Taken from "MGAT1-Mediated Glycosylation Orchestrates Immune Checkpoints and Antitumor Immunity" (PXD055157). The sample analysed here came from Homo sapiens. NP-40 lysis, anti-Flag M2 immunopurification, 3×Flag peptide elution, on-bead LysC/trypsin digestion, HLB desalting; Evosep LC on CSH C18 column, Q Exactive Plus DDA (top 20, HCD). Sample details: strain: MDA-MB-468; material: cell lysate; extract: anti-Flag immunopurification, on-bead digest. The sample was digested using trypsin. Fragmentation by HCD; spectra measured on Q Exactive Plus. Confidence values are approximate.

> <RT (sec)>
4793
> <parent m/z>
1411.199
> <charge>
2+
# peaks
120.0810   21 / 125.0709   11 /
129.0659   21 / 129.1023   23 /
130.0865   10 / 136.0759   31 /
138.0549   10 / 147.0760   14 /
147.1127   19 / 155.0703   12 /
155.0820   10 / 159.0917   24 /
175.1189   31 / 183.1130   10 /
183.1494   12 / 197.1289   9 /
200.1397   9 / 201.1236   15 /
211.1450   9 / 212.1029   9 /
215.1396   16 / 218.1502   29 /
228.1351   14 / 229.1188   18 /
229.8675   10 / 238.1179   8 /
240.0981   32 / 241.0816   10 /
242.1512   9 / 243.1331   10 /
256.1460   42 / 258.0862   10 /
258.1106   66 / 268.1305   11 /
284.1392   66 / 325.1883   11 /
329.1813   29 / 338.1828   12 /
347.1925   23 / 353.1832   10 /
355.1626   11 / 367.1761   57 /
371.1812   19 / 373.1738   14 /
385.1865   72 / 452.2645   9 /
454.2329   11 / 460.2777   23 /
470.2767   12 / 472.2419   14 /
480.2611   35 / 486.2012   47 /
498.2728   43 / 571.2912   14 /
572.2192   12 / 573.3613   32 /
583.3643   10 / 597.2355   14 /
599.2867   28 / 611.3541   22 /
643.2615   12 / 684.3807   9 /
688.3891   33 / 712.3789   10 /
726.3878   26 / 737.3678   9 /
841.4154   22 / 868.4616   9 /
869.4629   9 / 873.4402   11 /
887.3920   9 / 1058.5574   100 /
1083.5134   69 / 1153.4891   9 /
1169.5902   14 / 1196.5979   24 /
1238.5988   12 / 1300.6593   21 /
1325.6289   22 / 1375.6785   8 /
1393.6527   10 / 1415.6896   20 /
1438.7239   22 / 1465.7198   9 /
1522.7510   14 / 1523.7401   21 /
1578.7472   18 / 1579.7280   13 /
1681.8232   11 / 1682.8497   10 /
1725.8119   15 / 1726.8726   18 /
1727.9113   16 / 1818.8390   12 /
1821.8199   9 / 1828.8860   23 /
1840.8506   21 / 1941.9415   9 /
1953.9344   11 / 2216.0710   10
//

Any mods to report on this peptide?
Yes, the peptide has carbamidomethylation on C16.

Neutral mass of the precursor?
A neutral mass of 2820.383 Da follows from (m/z − 1.00728) × 2.

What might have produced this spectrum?
EQIPWTLIDFYDNQPC(cam)IDLIEAK, 99%

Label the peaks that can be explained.
imm F at 120.0810 | y1-H2O+ at 129.1023 | y1-NH3+ at 130.0865 | imm Y at 136.0759 | y1+ at 147.1127 | imm W at 159.0917 | y2-H2O+ at 200.1397 | y2-NH3+ at 201.1236 | y2+ at 218.1502 | b2-H2O+ at 240.0981 | b2-NH3+ at 241.0816 | b2+ at 258.1106 | y3-H2O+ at 329.1813 | y3+ at 347.1925 | b3-H2O+ at 353.1832 | internal PWT-H2O at 367.1761 | internal PWT at 385.1865 | y4+ at 460.2777 | internal PC(cam)ID at 486.2012 | internal IPWT at 498.2728 | y5+ at 573.3613 | internal PC(cam)IDL at 599.2867 | internal PWTLI at 611.3541 | y6+ at 688.3891 | internal PWTLID at 726.3878 | b6-H2O+ at 737.3678 | b7+ at 868.4616 | b7+ 13C at 869.4629 | y9+ at 1058.5574 | y10-NH3+ at 1169.5902 | y11+ at 1300.6593 | y12+ at 1415.6896 | y13+ at 1578.7472 | y14+ at 1725.8119 | y15+ at 1840.8506 | y16+ at 1953.9344

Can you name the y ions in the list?
y1, y2, y3, y4, y5, y6, y9, y11, y12, y13, y14, y15 and y16.

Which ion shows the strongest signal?
That's y9+ at m/z 1058.5574, in other words the last 9 residues (PCIDLIEAK), charge 1+.

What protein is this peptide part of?
Unconventional myosin-Vb (MYO5B, Q9ULV0), residues 481 to 503.

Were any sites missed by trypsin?
Count: 0.